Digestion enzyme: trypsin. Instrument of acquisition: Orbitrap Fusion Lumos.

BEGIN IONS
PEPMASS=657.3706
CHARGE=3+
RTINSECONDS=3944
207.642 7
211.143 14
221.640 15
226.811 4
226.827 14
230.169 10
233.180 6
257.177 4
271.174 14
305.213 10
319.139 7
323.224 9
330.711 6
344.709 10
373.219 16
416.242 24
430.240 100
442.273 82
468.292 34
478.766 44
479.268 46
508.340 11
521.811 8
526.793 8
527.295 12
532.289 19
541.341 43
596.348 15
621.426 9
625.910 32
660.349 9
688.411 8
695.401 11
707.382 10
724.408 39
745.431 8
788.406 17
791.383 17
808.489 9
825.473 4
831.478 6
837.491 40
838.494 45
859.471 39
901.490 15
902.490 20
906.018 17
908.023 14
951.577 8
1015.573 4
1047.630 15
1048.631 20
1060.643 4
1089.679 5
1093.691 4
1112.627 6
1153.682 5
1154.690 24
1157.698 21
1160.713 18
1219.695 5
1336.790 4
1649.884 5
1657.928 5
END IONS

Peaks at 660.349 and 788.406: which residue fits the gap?
It works out to 128.057, which fits glutamine (Q) (residue mass 128.059).

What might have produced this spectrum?
#1 [+304.2071]-HVFGNPLIQQPLM[+15.9949]R | 0.99

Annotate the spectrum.
211.143: int(PL), 221.640: b1^2, 271.174: b2^2, 305.213: intact tag, 319.139: int(FGN), 344.709: b3^2, 373.219: b4^2, 430.240: b5^2, 442.273: b1, 468.292: y4-CH4SO, 478.766: b6^2, 479.268: b6^2+i, 526.793: b7-NH3^2, 532.289: y4, 541.341: b2, 596.348: y5-CH4SO, 660.349: y5, 688.411: b3, 724.408: y6-CH4SO, 745.431: b4, 788.406: y6, 831.478: a5, 837.491: y7-CH4SO, 859.471: b5, 901.490: y7, 1047.630: y9-CH4SO